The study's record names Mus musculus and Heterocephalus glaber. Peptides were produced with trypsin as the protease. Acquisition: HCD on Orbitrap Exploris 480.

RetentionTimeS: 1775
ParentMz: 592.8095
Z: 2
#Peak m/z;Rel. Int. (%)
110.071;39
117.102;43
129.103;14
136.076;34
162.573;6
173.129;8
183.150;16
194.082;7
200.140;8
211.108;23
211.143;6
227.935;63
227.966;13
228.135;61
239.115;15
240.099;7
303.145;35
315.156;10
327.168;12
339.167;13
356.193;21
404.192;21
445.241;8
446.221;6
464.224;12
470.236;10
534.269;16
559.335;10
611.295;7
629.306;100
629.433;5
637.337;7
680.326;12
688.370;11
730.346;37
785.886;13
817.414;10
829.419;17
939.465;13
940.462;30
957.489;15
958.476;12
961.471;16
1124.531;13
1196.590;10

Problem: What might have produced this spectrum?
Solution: {"VQQVTPQTHF": "very high"}

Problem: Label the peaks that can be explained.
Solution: {"H immonium": 110.071, "a2": 200.140, "b2-NH3": 211.108, "b2": 228.135, "int(TH)": 239.115, "y2": 303.145, "y5++": 315.156, "int(TPQ)": 327.168, "b3-NH3": 339.167, "b3": 356.193, "y3": 404.192, "int(PQTH)": 464.224, "y8-H2O++": 470.236, "y9-H2O++": 534.269, "y5-H2O": 611.295, "y5": 629.306, "y6": 730.346, "y7": 829.419, "y8-H2O": 939.465, "y8-NH3": 940.462, "y8": 957.489}

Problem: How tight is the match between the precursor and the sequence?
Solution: The calculated m/z equals 592.8066; accordingly, the error equals +5.0 ppm.

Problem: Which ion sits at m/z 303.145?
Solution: The signal at m/z 303.145 is annotated y2: the last 2 residues (HF), charge 1+.

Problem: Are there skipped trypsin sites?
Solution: No missed cleavages.

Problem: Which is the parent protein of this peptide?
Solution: PITH domain-containing protein 1 (Pithd1, A0AAX6PF94, Heterocephalus glaber), residues 200 to 209; the same sequence is also encoded elsewhere (other genes: 1).